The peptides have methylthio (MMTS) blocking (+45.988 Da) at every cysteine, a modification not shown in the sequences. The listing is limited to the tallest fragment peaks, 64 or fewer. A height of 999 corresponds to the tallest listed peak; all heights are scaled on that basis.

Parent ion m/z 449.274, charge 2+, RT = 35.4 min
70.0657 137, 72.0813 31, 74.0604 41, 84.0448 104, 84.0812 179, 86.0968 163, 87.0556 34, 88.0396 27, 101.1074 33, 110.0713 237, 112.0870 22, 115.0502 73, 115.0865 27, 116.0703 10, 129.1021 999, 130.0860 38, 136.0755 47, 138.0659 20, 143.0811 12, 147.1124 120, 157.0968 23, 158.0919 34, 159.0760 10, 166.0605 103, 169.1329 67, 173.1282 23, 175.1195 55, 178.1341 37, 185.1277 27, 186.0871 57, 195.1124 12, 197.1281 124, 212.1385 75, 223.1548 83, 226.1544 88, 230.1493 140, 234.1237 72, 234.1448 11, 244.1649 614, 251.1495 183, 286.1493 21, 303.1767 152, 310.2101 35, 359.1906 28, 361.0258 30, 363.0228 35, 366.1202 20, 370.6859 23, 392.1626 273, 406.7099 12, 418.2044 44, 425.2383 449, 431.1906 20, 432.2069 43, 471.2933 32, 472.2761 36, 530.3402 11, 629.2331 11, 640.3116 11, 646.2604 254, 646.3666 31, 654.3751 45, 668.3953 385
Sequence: TKPVLDPK
Match probability: 0.99
Not ruled out: none
Chemical formula: C41H72N10O12
Bond coverage: 5 of 7
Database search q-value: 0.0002
Protein match: NADH-cytochrome b5 reductase 1 (CBR1, P38626)
Stretches of unproven order: T1-K2, P3-V4
Fragment assignments:
y1	147.1124
y2	244.1649
y3	359.1906
y4	472.2761
y6	668.3953
b2	230.1493
b6	654.3751
y1-H2O	129.1021
y1-NH3	130.0860
y2-H2O	226.1544
b2-H2O	212.1385
a1	74.0604
int(PVL)	310.2101
int(PVLD)	425.2383
immonium P	70.0657
immonium V	72.0813
immonium K-NH3	84.0812
immonium L/I	86.0968
immonium D	88.0396
immonium K	101.1074

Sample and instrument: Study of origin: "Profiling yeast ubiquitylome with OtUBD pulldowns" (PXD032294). The sample originates from Saccharomyces cerevisiae. Sample conditions: material: whole cell lysate, affinity pulldown eluate; medium: YPD; time: mid-exponential phase. Peptides were produced with trypsin as the protease. Run on Q Exactive.